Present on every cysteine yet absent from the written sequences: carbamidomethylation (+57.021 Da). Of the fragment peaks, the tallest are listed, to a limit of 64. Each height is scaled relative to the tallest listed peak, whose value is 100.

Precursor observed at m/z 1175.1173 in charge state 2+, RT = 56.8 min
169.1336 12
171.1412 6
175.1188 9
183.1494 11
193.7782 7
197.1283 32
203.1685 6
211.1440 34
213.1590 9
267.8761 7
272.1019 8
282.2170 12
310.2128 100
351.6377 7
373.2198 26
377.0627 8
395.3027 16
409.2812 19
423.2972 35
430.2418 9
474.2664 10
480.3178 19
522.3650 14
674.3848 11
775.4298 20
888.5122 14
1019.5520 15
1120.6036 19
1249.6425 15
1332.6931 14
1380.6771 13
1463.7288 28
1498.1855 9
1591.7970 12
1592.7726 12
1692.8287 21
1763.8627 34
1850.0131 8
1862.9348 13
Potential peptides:
* IPVIVATQM(ox)METMITSLTPTR (high)
Modified residues: oxidation on M9
Chemical formula: C101H177N25O32S3
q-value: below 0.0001
From protein: Pyruvate kinase (Fjoh_1141, A5FKV1)
Position in protein: 274-294
Precursor neutral mass: 2348.220 Da
Labelled peaks:
y1 175.1188
y3 373.2198
y4 474.2664
y6 674.3848
y7 775.4298
y8 888.5122
y9 1019.5520
y10 1120.6036
y11 1249.6425
y12 1380.6771
b2 211.1440
b3 310.2128
b4 423.2972
b5 522.3650
y13-CH4SO 1463.7288
y15-CH4SO 1692.8287
y16-CH4SO 1763.8627
y17-CH4SO 1862.9348
a2 183.1494
a3 282.2170
a4 395.3027
internal PV-CO 169.1336
internal PV 197.1283
internal VI 213.1590
internal PVIV 409.2812
internal PVIVA 480.3178

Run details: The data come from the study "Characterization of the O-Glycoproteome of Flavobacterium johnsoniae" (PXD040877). Derived from Flavobacterium johnsoniae UW101. The sample: strain: UW101; extract: SDS-PAGE gel bands, trypsin digest. Enzymatic digestion was performed using trypsin. MS used: Orbitrap Fusion Lumos.